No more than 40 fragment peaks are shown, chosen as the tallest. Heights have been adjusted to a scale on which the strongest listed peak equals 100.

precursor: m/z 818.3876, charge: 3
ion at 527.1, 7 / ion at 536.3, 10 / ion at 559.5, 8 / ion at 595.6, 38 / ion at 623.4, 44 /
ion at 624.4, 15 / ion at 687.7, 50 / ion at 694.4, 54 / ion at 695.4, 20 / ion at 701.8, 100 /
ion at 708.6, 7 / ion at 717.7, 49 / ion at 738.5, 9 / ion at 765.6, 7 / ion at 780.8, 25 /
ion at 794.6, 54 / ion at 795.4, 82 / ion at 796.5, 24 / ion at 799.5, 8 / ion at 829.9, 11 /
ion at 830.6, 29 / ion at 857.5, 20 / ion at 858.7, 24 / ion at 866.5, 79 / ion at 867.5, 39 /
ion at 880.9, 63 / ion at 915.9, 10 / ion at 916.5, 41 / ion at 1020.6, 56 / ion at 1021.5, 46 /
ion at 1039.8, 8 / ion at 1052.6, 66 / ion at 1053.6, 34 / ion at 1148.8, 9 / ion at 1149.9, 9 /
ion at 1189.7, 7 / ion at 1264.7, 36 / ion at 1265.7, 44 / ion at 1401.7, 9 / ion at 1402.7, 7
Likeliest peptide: (+229.16)-MAFDYYPFHWAGDSC(+57.02)K(+229.16)
Match confidence: very strong, 99%
Modifications: a TMT 6/10/11-plex tag on the N-terminus, carbamidomethylation on C15 and a TMT 6/10/11-plex tag on K16
Formula: C109[13C]8H159N23[15N]2O29S2
Protein match: Bridge-like lipid transfer protein family member 3A (BLTP3A, Q6BDS2)
Protein positions: 363-378
Species: Homo sapiens
Precursor neutral mass: 2452.141 Da
Order not shown by the fragments: M1-D4
Matched peaks:
ion at 527.1, 7 "none" / ion at 536.3, 10 "y(2)" / ion at 559.5, 8 "b(7)(2+)" / ion at 595.6, 38 "y(8)(2+)" / ion at 623.4, 44 "y(3)" /
ion at 624.4, 15 "y(3) isotope" / ion at 687.7, 50 "none" / ion at 694.4, 54 "b(4)" / ion at 695.4, 20 "b(4) isotope" / ion at 701.8, 100 "b(9)(2+)" /
ion at 708.6, 7 "y(10)-H2O(2+)" / ion at 717.7, 49 "y(10)(2+)" / ion at 738.5, 9 "y(4)" / ion at 765.6, 7 "none" / ion at 780.8, 25 "none" /
ion at 794.6, 54 "b(10)(2+)" / ion at 795.4, 82 "y(5)" / ion at 796.5, 24 "y(5) isotope" / ion at 799.5, 8 "none" / ion at 829.9, 11 "b(11)(2+)" /
ion at 830.6, 29 "none" / ion at 857.5, 20 "b(5)" / ion at 858.7, 24 "b(12)(2+)" / ion at 866.5, 79 "y(6)" / ion at 867.5, 39 "y(6) isotope" /
ion at 880.9, 63 "y(12)(2+)" / ion at 915.9, 10 "b(13)(2+)" / ion at 916.5, 41 "none" / ion at 1020.6, 56 "b(6)" / ion at 1021.5, 46 "none" /
ion at 1039.8, 8 "b(15)(2+)" / ion at 1052.6, 66 "y(7)" / ion at 1053.6, 34 "y(7) isotope" / ion at 1148.8, 9 "none" / ion at 1149.9, 9 "none" /
ion at 1189.7, 7 "y(8)" / ion at 1264.7, 36 "b(8)" / ion at 1265.7, 44 "none" / ion at 1401.7, 9 "b(9)" / ion at 1402.7, 7 "b(9) isotope"

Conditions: Sample species: Homo sapiens. Experimental condition: run type: fraction series; strain: Jurkat; material: cells; health: T-cell acute lymphoblastic leukemia cell line; time: 4 hours; tmt channels: vehicle (DMSO) x3, ALV1 1 µM, ALV2 1 µM; fraction: 18. The peptides come from proteins digested with trypsin. Run on Orbitrap Fusion Lumos, fragmented with CID. Fragment tolerance: 0.5 m/z.